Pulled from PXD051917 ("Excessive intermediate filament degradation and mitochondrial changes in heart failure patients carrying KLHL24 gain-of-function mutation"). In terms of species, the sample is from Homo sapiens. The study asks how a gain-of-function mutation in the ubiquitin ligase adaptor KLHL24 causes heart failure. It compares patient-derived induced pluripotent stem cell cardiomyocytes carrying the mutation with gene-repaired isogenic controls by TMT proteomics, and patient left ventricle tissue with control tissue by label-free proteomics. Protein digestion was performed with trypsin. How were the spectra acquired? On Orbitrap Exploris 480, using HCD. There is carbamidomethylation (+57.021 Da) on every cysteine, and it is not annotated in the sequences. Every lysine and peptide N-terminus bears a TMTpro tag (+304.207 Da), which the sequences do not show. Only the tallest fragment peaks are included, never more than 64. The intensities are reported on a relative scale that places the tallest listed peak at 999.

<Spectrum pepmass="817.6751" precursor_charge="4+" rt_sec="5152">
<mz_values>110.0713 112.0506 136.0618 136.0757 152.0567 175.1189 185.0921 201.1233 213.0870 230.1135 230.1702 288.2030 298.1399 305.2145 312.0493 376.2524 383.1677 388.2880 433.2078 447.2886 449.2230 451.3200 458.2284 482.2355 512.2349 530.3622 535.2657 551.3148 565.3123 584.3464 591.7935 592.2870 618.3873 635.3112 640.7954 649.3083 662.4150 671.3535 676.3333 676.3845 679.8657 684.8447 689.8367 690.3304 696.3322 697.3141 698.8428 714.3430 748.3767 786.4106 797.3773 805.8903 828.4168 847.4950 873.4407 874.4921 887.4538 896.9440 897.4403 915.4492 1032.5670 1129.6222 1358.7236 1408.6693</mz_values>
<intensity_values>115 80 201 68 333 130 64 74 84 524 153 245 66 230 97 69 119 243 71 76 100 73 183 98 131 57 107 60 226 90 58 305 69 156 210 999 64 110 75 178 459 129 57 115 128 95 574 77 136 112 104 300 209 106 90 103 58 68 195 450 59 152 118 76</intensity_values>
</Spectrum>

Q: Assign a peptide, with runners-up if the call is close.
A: {"AAHDESPGNNVVDISVPPTTDGQKPN": "high"}

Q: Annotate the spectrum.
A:
m/z 110.0713: imm. H
m/z 185.0921: SP internal
m/z 201.1233: IS internal
m/z 213.0870: y(2)-NH3
m/z 230.1135: y(2)
m/z 305.2145: cleaved tag
m/z 376.2524: b(1)
m/z 383.1677: PGNN internal
m/z 447.2886: b(2)
m/z 449.2230: b(6)-H2O++
m/z 458.2284: b(6)++
m/z 482.2355: PGNNV internal
m/z 512.2349: PPTTD internal
m/z 530.3622: KP internal
m/z 535.2657: b(8)++
m/z 584.3464: b(3)
m/z 592.2870: b(9)++
m/z 618.3873: GQK internal
m/z 640.7954: b(10)-NH3++
m/z 649.3083: b(10)++
m/z 662.4150: y(3)
m/z 671.3535: y(10)-NH3++
m/z 679.8657: y(10)++
m/z 689.8367: b(11)-H2O++
m/z 690.3304: b(11)-NH3++
m/z 698.8428: b(11)++
m/z 748.3767: b(12)++
m/z 797.3773: b(13)-NH3++
m/z 805.8903: b(13)++
m/z 828.4168: b(5)
m/z 847.4950: y(5)
m/z 887.4538: a(6)
m/z 896.9440: b(15)-H2O++
m/z 897.4403: b(6)-H2O
m/z 915.4492: b(6)
m/z 1358.7236: y(10)

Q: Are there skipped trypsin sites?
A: Missed cleavages: none.

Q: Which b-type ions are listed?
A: b1, b2, b3, b5, b6, b8, b9, b10, b11, b12 and b13.